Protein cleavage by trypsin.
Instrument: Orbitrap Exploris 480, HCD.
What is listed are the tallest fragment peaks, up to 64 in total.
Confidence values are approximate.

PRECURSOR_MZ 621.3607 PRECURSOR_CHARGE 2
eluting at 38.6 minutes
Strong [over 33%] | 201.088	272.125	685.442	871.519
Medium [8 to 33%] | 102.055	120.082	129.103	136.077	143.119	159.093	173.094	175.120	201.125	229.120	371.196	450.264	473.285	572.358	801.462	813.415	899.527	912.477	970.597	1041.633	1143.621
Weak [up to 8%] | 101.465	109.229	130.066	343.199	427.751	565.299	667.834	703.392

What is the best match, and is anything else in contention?
AEAVWLVNALR
Probability correct: 99%

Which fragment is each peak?
y_7 (871.519) | b_3 (272.125) | b_2 (201.088) | y_6 (685.442) | y_5 (572.358) | y_9 (1041.633) | imm(W) (159.093) | y_4 (473.285) | y_8 (970.597) | y_1 (175.120) | imm(E) (102.055) | a_2 (173.094) | b_4 (371.196) | y_7-NH3++ (427.751) | a_4 (343.199)